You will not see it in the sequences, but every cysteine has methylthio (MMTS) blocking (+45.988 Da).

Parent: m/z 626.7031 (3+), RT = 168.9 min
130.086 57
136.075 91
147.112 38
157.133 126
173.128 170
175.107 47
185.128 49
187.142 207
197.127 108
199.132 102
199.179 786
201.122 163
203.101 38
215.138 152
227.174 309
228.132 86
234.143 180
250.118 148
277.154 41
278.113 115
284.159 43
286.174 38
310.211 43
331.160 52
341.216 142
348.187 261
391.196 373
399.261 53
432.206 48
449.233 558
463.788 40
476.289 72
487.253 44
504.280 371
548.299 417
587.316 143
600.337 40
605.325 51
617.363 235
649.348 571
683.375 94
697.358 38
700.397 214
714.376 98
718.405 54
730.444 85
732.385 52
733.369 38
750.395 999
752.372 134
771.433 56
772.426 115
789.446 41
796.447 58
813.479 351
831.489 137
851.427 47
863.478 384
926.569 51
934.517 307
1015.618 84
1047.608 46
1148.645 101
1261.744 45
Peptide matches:
* IINYLLTLAITTVTNSK (confidence 99%)
PTMs: none | Calculated monoisotopic mass: 1877.0874 Da | Neutral mass: 1877.087 Da | Stretches of unproven order: none
Peak identities: 130.086 is y1-17, 136.075 is imm(Y), 147.112 is y1, 157.133 is int. LA-28, 173.128 is int. TV-28, 175.107 is int. TT-28, 185.128 is int. LA, 187.142 is int. LT-28, 197.127 is int. LT-18, 199.179 is a2, 201.122 is int. TV, 203.101 is int. TT, 215.138 is int. LT, 227.174 is b2, 228.132 is int. IN, 234.143 is y2, 250.118 is int. NY-28, 277.154 is int. YL, 278.113 is int. NY, 286.174 is int. TLA, 331.160 is y3-17, 341.216 is b3, 348.187 is y3, 391.196 is int. INY, 399.261 is int. LTLA, 432.206 is y4-17, 449.233 is y4, 487.253 is b4-17, 504.280 is b4, 548.299 is y5, 600.337 is b5-17, 617.363 is b5, 649.348 is y6, 730.444 is b6, 732.385 is y7-18, 733.369 is y7-17, 750.395 is y7, 813.479 is b7-18, 831.489 is b7, 863.478 is y8, 926.569 is b8-18, 934.517 is y9, 1015.618 is b9, 1047.608 is y10, 1148.645 is y11

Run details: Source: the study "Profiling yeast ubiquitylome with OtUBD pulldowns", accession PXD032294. Biological source: Saccharomyces cerevisiae. Conditions of this sample: material: whole cell lysate, affinity pulldown eluate; medium: YPD; time: mid-exponential phase. Proteins were cut into peptides with trypsin. The measurements were made on Q Exactive.